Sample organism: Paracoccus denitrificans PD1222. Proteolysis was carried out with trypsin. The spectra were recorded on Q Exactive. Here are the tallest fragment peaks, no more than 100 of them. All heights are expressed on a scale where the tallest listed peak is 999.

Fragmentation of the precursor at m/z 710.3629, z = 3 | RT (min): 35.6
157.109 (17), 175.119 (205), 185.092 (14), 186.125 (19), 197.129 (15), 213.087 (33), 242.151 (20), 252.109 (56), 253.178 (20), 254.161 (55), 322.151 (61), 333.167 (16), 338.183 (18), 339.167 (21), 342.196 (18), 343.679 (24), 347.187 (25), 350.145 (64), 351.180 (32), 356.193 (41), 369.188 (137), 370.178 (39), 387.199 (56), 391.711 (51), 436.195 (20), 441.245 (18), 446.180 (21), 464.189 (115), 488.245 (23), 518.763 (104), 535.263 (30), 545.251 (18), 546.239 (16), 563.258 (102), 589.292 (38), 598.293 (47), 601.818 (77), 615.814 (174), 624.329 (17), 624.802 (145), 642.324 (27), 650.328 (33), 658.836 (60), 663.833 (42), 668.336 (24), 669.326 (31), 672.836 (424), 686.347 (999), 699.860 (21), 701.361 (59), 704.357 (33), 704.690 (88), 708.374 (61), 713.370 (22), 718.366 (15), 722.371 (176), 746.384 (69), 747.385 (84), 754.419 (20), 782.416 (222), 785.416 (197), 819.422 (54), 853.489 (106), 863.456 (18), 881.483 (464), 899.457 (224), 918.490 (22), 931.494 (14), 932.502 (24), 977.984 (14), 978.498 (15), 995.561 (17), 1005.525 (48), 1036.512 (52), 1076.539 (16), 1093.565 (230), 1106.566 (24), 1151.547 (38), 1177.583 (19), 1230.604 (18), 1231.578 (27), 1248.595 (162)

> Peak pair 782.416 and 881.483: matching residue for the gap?
Between the peaks lies a gap of 99.067, matching valine (V), for which the residue mass is 99.068.

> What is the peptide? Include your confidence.
RPDQTIAVPDHNVPTTPDR
Assignment confidence: 99%

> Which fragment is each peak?
  157.109 y(1)-H2O
  175.119 y(1)
  185.092 int PD-CO
  197.129 int VP
  213.087 int PD
  252.109 int HN
  254.161 b(2)
  343.679 y(6)^2
  347.187 b(6)-H2O^2
  350.145 int PDH
  351.180 b(3)-H2O
  356.193 b(6)^2
  369.188 b(3)
  387.199 y(3)
  391.711 b(7)^2
  441.245 b(8)^2
  464.189 int PDHN
  488.245 y(4)
  518.763 y(9)^2
  563.258 int PDHNV
  589.292 y(5)
  598.293 b(5)
  615.814 b(11)^2
  624.802 y(11)^2
  663.833 b(12)-H2O^2
  668.336 y(6)-H2O
  669.326 y(6)-NH3
  672.836 b(12)^2
  686.347 y(6)
  704.357 prec-H2O^3
  704.690 prec-NH3^3
  713.370 b(13)-H2O^2
  722.371 b(13)^2
  754.419 a(7)
  782.416 b(7)
  785.416 y(7)
  853.489 a(8)
  881.483 b(8)
  899.457 y(8)
  977.984 b(18)^2
  1036.512 y(9)
  1076.539 b(10)-NH3
  1093.565 b(10)
  1151.547 y(10)
  1231.578 y(11)-NH3
  1248.595 y(11)

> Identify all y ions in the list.
y1, y3, y4, y5, y6, y7, y8, y9, y10 and y11.

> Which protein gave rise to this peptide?
3-isopropylmalate dehydratase large subunit (leuC, A1B513), residues 61 to 79.

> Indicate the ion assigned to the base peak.
The peak at m/z 686.347 comes from y(6), that is, the last 6 residues (PTTPDR), charge 1+.

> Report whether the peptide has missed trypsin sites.
No site was missed.